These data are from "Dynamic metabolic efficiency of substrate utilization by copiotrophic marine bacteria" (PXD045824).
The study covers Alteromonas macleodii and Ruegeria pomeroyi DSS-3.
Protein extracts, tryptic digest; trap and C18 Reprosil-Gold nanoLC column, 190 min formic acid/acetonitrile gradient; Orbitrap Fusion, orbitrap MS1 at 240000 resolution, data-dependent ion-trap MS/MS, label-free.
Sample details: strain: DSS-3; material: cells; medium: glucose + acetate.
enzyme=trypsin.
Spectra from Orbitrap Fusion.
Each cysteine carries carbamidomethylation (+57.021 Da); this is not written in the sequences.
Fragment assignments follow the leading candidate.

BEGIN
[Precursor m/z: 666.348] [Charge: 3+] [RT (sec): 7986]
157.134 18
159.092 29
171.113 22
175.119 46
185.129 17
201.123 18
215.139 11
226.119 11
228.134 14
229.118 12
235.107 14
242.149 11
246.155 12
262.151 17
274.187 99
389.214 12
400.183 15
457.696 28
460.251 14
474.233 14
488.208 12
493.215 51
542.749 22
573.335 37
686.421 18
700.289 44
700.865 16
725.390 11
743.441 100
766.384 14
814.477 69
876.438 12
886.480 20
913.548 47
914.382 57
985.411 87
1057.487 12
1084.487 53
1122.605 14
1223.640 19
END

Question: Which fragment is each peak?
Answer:
y7+: 743.44
y2+: 274.19
y8+: 814.48
b8+: 914.38
b10+: 1084.49
b9++: 493.22
y9+: 913.55
y1+: 175.12
b6+: 700.29
y5+: 573.34
b8++: 457.70
b10++: 542.75
internal-AV: 171.11
internal-IA-CO: 157.13
y6+: 686.42
internal-IA: 185.13
b7++: 400.18
y4+: 460.25
internal-VAG: 228.13
b4+: 488.21
y3+: 389.21
internal-AGI: 242.15

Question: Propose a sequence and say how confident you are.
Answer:
- REDSPDVDAVVAGIIADVR, 0.99

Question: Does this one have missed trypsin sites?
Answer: 1 skipped, after R1.